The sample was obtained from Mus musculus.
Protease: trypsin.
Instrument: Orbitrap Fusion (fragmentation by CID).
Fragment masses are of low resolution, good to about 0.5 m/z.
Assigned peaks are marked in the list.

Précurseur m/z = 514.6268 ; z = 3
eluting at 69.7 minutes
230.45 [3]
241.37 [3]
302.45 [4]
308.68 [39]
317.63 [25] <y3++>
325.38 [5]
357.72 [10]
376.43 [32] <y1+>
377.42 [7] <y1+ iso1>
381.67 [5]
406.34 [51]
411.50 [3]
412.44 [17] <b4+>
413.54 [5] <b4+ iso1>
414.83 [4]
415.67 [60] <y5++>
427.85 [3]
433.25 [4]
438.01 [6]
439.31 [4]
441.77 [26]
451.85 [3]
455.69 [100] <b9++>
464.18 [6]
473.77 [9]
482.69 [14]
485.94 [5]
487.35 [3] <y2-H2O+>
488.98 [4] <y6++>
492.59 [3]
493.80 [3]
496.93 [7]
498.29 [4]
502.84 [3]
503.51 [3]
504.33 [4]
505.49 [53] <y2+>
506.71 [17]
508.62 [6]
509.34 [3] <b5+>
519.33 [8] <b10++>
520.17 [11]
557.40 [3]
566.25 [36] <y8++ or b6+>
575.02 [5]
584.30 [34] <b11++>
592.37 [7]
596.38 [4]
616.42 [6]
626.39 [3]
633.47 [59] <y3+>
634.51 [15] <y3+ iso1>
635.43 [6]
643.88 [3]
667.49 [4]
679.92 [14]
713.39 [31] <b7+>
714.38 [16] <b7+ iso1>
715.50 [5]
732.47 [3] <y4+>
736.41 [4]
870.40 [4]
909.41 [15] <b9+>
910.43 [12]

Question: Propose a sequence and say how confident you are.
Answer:
#1 SPARPGFPVQEK[TMT6plex] (very strong)